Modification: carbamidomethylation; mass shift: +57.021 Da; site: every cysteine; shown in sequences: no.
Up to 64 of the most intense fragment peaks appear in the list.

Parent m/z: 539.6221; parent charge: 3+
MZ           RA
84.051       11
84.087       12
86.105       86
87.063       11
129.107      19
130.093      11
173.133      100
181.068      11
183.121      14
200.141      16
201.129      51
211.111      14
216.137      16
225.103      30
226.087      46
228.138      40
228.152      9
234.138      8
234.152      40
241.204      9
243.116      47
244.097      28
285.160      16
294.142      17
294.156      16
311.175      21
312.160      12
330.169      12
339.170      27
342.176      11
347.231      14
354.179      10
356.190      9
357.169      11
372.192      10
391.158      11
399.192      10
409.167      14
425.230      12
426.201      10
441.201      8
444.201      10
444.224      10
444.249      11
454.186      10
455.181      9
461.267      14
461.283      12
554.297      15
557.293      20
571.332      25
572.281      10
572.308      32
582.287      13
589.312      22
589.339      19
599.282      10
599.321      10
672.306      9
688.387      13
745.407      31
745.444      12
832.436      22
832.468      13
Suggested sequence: SLENLDLSGVQNISK (confident)
Molecular formula: C68H117N19O26
Intensity explained: 37%
Bond coverage: 12 of 14
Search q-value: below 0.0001
Precursor neutral mass: 1615.844 Da
Order not shown by the fragments: S1-L2, S14-K15
Fragment ions: y2 (234.138), y3 (347.231), y4 (461.267), y5 (589.339), y6 (688.387), y7 (745.407), y8 (832.468), b2 (201.129), b3 (330.169), b4 (444.201), b5 (557.293), b6 (672.306), y2-H2O (216.137), y4-NH3 (444.249), y5-H2O (571.332), y5-NH3 (572.308), b3-H2O (312.160), b4-H2O (426.201), a2 (173.133), internal-VQN (342.176), internal-QNI (356.190), internal-SGVQ (372.192), internal-GVQN (399.192)

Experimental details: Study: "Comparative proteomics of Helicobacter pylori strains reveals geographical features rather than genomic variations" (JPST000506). Sample details: organism: Helicobacter pylori. Protease used: trypsin.